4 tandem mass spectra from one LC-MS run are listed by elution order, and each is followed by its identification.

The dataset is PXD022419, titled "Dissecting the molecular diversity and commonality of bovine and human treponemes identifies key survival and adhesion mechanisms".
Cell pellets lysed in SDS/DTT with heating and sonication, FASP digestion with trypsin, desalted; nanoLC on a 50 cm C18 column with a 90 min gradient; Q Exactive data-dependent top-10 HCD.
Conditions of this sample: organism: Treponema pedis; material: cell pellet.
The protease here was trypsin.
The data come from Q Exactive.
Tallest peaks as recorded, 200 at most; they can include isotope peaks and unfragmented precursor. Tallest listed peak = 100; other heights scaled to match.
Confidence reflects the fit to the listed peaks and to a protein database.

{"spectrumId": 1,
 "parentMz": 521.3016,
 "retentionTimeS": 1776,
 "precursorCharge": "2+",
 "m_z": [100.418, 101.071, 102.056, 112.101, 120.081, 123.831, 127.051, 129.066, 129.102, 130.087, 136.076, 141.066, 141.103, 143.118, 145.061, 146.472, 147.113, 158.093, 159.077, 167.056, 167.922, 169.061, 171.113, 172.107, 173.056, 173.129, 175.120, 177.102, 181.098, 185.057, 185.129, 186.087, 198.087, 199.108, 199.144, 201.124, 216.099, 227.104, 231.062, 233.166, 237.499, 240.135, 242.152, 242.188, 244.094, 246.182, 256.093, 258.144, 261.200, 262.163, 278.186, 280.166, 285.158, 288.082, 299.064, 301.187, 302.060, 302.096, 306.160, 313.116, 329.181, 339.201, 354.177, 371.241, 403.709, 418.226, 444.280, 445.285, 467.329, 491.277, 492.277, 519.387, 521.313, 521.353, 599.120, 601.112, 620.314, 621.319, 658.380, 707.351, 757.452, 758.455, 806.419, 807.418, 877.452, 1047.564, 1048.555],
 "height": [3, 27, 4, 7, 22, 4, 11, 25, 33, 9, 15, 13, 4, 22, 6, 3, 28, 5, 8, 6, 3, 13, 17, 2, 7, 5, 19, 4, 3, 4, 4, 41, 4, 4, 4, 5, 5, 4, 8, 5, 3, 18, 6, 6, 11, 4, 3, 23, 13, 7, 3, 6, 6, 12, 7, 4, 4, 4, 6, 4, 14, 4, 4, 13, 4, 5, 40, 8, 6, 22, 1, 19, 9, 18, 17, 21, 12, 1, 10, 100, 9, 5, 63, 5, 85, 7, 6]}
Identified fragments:
147.113,y1 +K
246.182,y2 +V
444.280,y4 +PT
658.380,y6 +VD
757.452,y7 +V
186.087,b2 +AN
285.158,b3 +V
129.102,y1-H2O
130.087,y1-NH3
169.061,b2-NH3
158.093,a2
445.285,y4 M+1
758.455,y7 M+1
Potential peptides:
1. ANVVVDPTVK: high, 99%

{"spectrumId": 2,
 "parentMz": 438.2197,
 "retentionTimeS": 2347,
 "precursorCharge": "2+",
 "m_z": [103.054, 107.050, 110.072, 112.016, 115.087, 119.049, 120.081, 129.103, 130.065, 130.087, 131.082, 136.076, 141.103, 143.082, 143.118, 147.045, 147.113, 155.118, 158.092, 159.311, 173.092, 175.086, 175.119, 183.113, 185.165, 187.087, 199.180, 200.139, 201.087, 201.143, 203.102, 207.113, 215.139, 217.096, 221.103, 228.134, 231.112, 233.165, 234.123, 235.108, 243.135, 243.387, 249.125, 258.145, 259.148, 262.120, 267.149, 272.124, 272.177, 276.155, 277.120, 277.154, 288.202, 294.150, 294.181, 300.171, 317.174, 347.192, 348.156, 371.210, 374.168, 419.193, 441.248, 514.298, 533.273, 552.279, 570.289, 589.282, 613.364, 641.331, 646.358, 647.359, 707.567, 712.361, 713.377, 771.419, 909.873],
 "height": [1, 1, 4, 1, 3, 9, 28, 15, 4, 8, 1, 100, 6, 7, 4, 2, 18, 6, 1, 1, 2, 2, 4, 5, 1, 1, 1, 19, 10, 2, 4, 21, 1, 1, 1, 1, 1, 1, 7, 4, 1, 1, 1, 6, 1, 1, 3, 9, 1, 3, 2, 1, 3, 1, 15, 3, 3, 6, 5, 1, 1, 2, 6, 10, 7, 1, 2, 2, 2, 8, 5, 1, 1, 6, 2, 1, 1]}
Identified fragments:
147.113,y1 +K
294.181,y2 +F
441.248,y3 +F
570.289,y4 +E
641.331,y5 +A
712.361,y6 +A
235.108,b2 +YA
129.103,y1-H2O
130.087,y1-NH3
277.154,y2-NH3
552.279,y4-H2O
217.096,b2-H2O
207.113,a2
115.087,internal AA-CO
143.082,internal AA
173.092,internal AE-CO
201.087,internal AE
249.125,internal EF-CO
272.124,internal AAE
277.120,internal EF
348.156,internal AEF
419.193,internal AAEF
120.081,imm. F
136.076,imm. Y
Potential peptides:
1. YAAEFFK: high, 99%

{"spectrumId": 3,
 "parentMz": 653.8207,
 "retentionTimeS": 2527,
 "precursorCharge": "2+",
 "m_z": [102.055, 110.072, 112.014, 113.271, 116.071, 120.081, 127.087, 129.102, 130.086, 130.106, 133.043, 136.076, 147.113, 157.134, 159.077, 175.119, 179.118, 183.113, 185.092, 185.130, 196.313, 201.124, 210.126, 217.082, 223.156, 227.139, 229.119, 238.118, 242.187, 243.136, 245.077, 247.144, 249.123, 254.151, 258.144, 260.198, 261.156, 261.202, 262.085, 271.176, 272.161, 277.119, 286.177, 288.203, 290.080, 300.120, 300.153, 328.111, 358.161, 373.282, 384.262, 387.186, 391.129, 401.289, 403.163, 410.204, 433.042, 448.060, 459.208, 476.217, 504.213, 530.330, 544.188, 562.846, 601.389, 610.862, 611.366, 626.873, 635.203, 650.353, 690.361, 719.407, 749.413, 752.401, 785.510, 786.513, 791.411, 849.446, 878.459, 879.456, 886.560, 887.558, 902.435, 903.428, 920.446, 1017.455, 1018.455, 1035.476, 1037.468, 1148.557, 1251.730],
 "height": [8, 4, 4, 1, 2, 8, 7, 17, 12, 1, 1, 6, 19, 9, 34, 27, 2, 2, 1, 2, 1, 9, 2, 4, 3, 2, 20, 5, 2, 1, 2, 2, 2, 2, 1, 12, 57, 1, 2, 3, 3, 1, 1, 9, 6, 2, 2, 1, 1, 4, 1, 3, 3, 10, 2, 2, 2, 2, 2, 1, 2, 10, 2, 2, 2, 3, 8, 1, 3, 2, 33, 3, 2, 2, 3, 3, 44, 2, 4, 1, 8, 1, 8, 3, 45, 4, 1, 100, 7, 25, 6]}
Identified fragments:
175.119,y1 +R
288.203,y2 +I
401.289,y3 +I
530.330,y4 +E
690.361,y5 +C(+57.02)
791.411,y6 +T
920.446,y7 +E
1035.476,y8 +D
1148.557,y9 +L
159.077,b2 +SA
272.161,b3 +L
387.186,b4 +D
271.176,y2-NH3
384.262,y3-NH3
902.435,y7-H2O
254.151,b3-H2O
157.134,internal AL-CO
185.130,internal AL
201.124,internal LD-CO
217.082,internal DE-CO
229.119,internal LD
243.136,internal EI
245.077,internal DE
262.085,internal TC(+57.02)
290.080,internal C(+57.02)E
300.153,internal ALD
358.161,internal LDE
391.129,internal ETC(+57.02)
403.163,internal C(+57.02)EI
459.208,internal LDET
504.213,internal TC(+57.02)EI
102.055,imm. E
133.043,imm. C(cam)
Potential peptides:
1. SALDETC(+57.02)EIIR: high, 99%

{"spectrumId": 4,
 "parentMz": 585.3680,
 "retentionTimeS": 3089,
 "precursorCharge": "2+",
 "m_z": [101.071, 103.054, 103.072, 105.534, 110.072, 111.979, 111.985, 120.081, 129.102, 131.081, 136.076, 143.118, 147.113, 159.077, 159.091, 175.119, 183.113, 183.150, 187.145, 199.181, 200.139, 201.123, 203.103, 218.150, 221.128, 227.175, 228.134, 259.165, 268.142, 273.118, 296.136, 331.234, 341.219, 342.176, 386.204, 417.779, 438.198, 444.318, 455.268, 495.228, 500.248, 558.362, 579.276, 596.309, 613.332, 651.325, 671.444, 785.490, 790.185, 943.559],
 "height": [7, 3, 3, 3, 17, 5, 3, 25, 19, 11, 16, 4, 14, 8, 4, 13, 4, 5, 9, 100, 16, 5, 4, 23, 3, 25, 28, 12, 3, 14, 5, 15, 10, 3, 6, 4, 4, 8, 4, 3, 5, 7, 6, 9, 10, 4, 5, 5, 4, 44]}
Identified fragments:
147.113,y1 +K
218.150,y2 +A
331.234,y3 +L
444.318,y4 +L
558.362,y5 +N
671.444,y6 +L
785.490,y7 +N
943.559,y9 +SA
227.175,b2 +LL
129.102,y1-H2O
200.139,y2-H2O
201.123,y2-NH3
199.181,a2
131.081,internal SA-CO
159.077,internal SA
228.134,internal NL
273.118,internal SAN
341.219,internal LNL
342.176,internal NLN
386.204,internal LSAN
Potential peptides:
1. LLSANLNLLAK: high, 99%